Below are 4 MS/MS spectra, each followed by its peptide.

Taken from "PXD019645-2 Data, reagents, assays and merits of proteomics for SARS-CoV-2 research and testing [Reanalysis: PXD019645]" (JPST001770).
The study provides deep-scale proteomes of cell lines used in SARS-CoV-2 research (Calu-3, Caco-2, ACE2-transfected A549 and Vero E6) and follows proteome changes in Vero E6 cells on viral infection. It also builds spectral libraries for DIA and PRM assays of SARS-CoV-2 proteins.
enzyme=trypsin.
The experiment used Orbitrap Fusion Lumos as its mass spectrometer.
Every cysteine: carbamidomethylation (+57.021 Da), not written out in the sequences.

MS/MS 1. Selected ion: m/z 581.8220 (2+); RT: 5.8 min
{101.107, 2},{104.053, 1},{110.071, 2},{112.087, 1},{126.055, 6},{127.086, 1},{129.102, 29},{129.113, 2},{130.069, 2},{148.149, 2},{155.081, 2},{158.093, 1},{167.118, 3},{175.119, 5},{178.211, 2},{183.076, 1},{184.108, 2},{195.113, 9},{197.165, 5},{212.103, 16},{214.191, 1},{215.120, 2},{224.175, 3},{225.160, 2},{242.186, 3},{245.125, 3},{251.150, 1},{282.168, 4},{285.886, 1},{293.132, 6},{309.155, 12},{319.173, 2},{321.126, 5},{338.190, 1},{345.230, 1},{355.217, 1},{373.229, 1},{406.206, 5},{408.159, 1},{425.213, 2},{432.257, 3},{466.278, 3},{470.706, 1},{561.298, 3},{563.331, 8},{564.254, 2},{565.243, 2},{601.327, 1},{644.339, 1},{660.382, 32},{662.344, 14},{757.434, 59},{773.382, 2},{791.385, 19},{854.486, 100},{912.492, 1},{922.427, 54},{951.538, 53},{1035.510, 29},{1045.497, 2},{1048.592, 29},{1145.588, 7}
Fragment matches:
175.119 → y1 +R
466.278 → y4 +PPP
563.331 → y5 +P
660.382 → y6 +P
757.434 → y7 +P
854.486 → y8 +P
951.538 → y9 +P
1048.592 → y10 +P
212.103 → b3 +GGP
309.155 → b4 +P
406.206 → b5 +P
158.093 → y1-NH3
184.108 → a3
127.086 → internal GP-CO
155.081 → internal GP
167.118 → internal PP-CO
195.113 → internal PP
112.087 → R-NH3 immonium
129.113 → R immonium
Assignment: GGPPPPPPPPPR, 99%
Mass error: -0.0 ppm
Measured neutral mass: 1161.629 Da

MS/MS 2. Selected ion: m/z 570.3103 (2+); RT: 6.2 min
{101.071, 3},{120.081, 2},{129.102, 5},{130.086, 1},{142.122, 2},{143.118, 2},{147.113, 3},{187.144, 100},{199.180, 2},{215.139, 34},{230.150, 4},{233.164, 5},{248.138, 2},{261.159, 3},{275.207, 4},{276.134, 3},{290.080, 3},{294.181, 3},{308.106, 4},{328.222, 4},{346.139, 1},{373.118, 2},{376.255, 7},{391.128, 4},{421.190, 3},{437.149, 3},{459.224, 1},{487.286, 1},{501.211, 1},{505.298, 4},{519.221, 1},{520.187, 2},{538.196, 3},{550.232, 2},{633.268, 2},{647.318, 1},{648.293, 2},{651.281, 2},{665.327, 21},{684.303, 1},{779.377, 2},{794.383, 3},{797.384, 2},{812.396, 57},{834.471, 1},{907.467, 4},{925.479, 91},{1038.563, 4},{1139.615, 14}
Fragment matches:
147.113 → y1 +K
275.207 → y2 +K
376.255 → y3 +T
505.298 → y4 +E
665.327 → y5 +C
812.396 → y6 +F
925.479 → y7 +I
1038.563 → y8 +I
215.139 → b2 +TI
328.222 → b3 +I
129.102 → y1-H2O
130.086 → y1-NH3
487.286 → y4-H2O
647.318 → y5-H2O
794.383 → y6-H2O
907.467 → y7-H2O
187.144 → a2
1139.615 → p
230.150 → internal TK
233.164 → internal IF-CO
261.159 → internal IF
290.080 → internal CE
308.106 → internal FC
373.118 → internal CET-H2O
391.128 → internal CET
421.190 → internal IFC
437.149 → internal FCE
519.221 → internal CETK
538.196 → internal FCET
550.232 → internal IFCE
120.081 → F immonium
Assignment: TIIFCETKK, 99%
Mass error: +0.4 ppm
Measured neutral mass: 1138.606 Da

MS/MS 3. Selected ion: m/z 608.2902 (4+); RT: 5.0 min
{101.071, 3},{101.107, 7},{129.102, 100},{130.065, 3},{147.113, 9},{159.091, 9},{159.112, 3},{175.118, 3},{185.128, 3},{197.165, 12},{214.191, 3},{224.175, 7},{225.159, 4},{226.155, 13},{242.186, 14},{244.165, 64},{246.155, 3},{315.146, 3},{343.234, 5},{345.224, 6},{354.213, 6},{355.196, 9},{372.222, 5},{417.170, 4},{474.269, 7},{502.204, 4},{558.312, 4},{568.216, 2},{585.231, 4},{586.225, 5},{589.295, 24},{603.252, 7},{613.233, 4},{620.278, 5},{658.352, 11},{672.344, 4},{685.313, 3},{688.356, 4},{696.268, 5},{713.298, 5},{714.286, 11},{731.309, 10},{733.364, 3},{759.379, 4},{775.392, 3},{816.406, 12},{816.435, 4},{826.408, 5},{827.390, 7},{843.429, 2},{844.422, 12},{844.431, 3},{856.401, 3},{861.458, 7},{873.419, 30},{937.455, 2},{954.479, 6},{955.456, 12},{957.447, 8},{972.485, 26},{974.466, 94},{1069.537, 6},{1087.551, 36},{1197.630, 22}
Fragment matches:
175.118 → y1 +R
246.155 → y2 +A
345.224 → y3 +V
474.269 → y4 +E
589.295 → y5 +D
688.356 → y6 +V
775.392 → y7 +S
101.071 → Q immonium
101.107 → K immonium
Assignment: SKGPSAGEQEPDKESGASVDEVAR, 90%
Mass error: +0.4 ppm
Measured neutral mass: 2429.132 Da

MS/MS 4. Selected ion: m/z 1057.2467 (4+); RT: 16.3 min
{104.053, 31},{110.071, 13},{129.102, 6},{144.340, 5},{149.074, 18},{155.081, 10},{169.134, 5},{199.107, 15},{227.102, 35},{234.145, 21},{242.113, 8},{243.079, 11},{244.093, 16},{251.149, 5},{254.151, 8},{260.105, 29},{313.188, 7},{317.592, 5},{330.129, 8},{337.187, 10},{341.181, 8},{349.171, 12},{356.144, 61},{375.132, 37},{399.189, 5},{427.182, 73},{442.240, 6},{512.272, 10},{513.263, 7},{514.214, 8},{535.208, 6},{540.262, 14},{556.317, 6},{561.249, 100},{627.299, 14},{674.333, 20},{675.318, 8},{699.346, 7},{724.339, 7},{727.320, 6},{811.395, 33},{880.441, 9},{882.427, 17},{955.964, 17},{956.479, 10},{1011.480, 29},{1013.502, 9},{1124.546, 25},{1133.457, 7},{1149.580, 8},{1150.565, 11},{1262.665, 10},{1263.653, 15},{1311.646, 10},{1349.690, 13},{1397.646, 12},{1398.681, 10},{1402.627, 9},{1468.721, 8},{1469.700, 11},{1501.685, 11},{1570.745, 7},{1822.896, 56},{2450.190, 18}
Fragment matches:
234.145 → y2 +SK
349.171 → y3 +D
561.249 → y5 +PD
674.333 → y6 +L
811.395 → y7 +H
882.427 → y8 +A
1011.480 → y9 +E
1124.546 → y10 +I
1397.646 → y12 +SW
699.346 → y12²⁺
1468.721 → y13 +A
1822.896 → y17
260.105 → b2 +MQ
375.132 → b3 +D
129.102 → y1-H2O
243.079 → b2-NH3
155.081 → internal PG
199.107 → internal PE-CO
227.102 → internal PE
242.113 → internal SPG
244.093 → internal QD
251.149 → internal LH
254.151 → internal PGV
330.129 → internal EEA
341.181 → internal SPGV
356.144 → internal PEE
427.182 → internal PEEA
513.263 → internal PGVTAS
540.262 → internal PEEAI
627.299 → internal PEEAIS
104.053 → M immonium
110.071 → H immonium
Assignment: MQDYQDSCILHSLSVPEEAISPGVTASWIEAHLPDDSK, 90%
Mass error: -1.0 ppm
Measured neutral mass: 4224.958 Da